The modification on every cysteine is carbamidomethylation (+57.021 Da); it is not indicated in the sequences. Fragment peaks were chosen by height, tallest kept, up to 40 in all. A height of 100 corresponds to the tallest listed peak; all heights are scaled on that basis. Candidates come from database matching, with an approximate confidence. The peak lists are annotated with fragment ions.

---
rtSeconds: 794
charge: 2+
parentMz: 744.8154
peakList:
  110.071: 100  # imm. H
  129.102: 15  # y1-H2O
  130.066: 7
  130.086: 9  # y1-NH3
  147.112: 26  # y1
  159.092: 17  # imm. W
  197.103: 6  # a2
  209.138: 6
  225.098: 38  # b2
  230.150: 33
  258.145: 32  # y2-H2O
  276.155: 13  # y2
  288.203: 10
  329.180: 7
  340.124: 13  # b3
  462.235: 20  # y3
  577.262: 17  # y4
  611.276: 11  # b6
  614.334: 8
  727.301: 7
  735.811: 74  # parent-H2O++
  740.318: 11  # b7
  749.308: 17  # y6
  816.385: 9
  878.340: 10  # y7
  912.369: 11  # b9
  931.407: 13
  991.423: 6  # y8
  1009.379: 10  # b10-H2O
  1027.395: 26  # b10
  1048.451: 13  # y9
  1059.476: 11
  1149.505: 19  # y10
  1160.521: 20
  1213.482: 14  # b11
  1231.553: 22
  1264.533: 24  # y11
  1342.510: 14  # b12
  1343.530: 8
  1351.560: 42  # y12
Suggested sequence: HSDTGLEGDDWEK
Estimated confidence: 0.99
Mods: none | Formula: C62H89N17O26 | Mass error: -0.1 ppm | Explained intensity: 79% | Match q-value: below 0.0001 | Observed mass: 1487.616 Da | Order not fixed by the main ion series: G8-D9

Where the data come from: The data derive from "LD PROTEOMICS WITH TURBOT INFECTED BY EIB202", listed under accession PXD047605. The sample material stems from Scophthalmus maximus. Sample conditions: material: liver lipid droplets; time: 48 hours post-injection; treatment: PBS injection (control). The proteins underwent trypsin digestion. Fragment spectra were generated by HCD and measured on Q Exactive HF.